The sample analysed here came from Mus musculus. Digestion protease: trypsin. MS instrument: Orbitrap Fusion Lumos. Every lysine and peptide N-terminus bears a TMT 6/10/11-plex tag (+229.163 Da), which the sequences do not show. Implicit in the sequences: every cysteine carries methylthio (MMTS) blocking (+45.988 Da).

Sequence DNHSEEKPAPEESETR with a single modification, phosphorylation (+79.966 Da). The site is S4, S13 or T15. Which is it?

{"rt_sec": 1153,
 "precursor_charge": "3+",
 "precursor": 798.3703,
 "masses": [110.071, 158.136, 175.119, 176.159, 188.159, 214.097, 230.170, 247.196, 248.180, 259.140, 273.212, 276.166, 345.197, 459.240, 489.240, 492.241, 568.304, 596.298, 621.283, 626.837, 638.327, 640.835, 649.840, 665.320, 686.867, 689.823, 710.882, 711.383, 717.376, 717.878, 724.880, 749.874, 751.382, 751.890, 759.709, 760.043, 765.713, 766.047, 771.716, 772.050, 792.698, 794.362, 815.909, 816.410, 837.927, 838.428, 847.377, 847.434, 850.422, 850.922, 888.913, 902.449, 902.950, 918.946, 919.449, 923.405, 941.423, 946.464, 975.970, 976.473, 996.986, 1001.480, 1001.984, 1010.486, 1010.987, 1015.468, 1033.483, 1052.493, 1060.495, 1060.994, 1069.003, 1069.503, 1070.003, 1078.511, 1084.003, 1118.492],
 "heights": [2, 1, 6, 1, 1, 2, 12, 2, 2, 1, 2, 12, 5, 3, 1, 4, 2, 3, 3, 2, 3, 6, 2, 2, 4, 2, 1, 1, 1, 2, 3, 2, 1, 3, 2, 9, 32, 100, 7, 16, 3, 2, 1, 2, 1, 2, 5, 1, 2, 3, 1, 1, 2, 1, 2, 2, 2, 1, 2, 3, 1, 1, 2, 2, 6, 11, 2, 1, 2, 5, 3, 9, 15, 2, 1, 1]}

The site turns out to be S4: DNHS(+79.97)EEKPAPEESETR. Ion(s) y4 at 492.241, y10++ at 686.867 and y9 at 1015.468: match for S4, no match for S13. The ions y2 at 276.166, y10++ at 686.867 and y9 at 1015.468 fit S4 and not T15.

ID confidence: 0.99
Labelled peaks: p-H3PO4+++ at 765.713, y2 at 276.166, tag ion at 230.170, y9 at 1015.468, b7-H3PO4++ at 640.835, y1 at 175.119, b1 at 345.197, y7 at 847.377, y10++ at 686.867, y4 at 492.241, b9-H3PO4++ at 724.880, b2 at 459.240, b3 at 596.298, y13-H3PO4++ 13C at 850.922, y15-H3PO4++ 13C at 976.473, p-NH3+++ at 792.698, y5 at 621.283, y11++ 13C at 751.890, y12++ 13C at 816.410, y14-H3PO4++ 13C at 919.449, b14-H3PO4++ at 1010.486, b6-H3PO4 at 923.405, b4-H3PO4 at 665.320, b12-H3PO4++ 13C at 902.950, y15-H3PO4++ at 975.970, y13-H3PO4++ at 850.422, b7++ at 689.823, a3 at 568.304, b5-H3PO4 at 794.362, Imm-H at 110.071, y14-H3PO4++ at 918.946, y11++ at 751.382, y12++ at 815.909, b12-H3PO4++ at 902.449, y2-NH3 at 259.140, b11-H3PO4++ at 837.927